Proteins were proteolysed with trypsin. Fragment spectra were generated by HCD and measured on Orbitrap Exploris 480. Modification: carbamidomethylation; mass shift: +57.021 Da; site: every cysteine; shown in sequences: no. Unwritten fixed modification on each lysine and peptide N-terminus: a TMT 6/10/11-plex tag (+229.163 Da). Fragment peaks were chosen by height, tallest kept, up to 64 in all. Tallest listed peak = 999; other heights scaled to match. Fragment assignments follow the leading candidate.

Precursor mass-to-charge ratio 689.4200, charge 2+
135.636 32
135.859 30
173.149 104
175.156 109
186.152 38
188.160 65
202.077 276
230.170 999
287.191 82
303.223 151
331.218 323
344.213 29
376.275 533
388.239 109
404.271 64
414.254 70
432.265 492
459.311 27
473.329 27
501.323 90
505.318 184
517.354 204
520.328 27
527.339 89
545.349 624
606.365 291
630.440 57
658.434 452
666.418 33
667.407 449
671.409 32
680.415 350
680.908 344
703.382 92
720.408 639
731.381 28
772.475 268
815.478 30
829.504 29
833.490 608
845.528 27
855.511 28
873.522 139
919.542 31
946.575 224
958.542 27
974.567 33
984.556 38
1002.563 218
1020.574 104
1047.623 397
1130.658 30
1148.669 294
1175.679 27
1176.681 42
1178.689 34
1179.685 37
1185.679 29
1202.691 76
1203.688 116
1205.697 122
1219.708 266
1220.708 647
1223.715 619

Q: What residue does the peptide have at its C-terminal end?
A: K, that is, lysine.

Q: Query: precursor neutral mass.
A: Computed: 1376.825 Da. Method: (m/z − 1.00728) × 2.

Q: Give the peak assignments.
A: 376.275 = y1 +K, 505.318 = y2 +E, 606.365 = y3 +T, 720.408 = y4 +N, 833.490 = y5 +I, 946.575 = y6 +I, 1047.623 = y7 +T, 331.218 = b1 +T, 432.265 = b2 +T, 545.349 = b3 +I, 658.434 = b4 +I, 772.475 = b5 +N, 873.522 = b6 +T, 1002.563 = b7 +E, 703.382 = y4-NH3, 815.478 = y5-H2O, 414.254 = b2-H2O, 527.339 = b3-H2O, 855.511 = b6-H2O, 984.556 = b7-H2O, 303.223 = a1, 404.271 = a2, 517.354 = a3, 630.440 = a4, 845.528 = a6, 974.567 = a7, 680.415 = p-H2O(2+), 680.908 = p-NH3(2+), 230.170 = tag ion

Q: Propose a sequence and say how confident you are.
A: TTIINTEK [0.99]

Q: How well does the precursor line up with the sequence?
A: The calculated m/z equals 689.4213; accordingly, the error equals -1.9 ppm.